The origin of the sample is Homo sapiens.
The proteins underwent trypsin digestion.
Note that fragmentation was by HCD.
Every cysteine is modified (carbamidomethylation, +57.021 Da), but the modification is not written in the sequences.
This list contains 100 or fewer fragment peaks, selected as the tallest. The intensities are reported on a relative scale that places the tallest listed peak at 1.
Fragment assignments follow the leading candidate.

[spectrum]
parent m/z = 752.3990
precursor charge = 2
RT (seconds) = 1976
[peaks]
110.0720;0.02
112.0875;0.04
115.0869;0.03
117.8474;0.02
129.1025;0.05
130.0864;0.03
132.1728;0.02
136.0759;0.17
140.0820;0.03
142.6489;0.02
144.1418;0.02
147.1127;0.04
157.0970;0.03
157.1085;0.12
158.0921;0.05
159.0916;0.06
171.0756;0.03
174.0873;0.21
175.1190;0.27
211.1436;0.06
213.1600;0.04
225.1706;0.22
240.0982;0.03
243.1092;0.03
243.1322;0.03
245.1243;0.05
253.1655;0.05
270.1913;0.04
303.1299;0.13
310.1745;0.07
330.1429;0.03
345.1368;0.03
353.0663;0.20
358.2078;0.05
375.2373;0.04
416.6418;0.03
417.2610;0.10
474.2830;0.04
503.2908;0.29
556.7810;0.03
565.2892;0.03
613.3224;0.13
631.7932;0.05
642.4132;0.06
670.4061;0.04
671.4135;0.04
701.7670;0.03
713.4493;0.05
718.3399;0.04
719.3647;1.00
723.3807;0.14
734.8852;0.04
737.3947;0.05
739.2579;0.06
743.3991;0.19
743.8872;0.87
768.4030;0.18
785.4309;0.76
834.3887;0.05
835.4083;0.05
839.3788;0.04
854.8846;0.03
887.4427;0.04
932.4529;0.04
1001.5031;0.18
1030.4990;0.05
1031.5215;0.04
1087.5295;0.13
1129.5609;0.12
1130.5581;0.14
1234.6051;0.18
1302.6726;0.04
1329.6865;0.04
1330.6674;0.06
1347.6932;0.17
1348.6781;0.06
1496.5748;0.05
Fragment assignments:
175.1190 → y1
375.2373 → y3
503.2908 → y4
719.3647 → y6
834.3887 → y7
1030.4990 → y9
1087.5295 → y10
1234.6051 → y11
1347.6932 → y12
270.1913 → b2
417.2610 → b3
474.2830 → b4
670.4061 → b6
785.4309 → b7
1001.5031 → b9
1129.5609 → b10
565.2892 → b10++
1329.6865 → b12
157.1085 → y1-H2O
158.0921 → y1-NH3
245.1243 → y2-NH3
358.2078 → y3-NH3
1330.6674 → y12-NH3
253.1655 → b2-NH3
768.4030 → b7-NH3
556.7810 → b10-NH3++
613.3224 → b11-NH3++
642.4132 → a6
743.3991 → p-H2O++
743.8872 → p-NH3++
112.0875 → Imm-R-NH3
1130.5581 → b10 iso1
Possible identities:
  RLFGPVDSEQLSR (firm)
Formula: C65H106N20O21
Calculated mass: 1502.7841 Da
Share of listed intensity explained: 69%
Organism: Homo sapiens
Measured neutral mass: 1502.783 Da
Order not shown by the fragments: P5-V6, S8-E9, L11-S12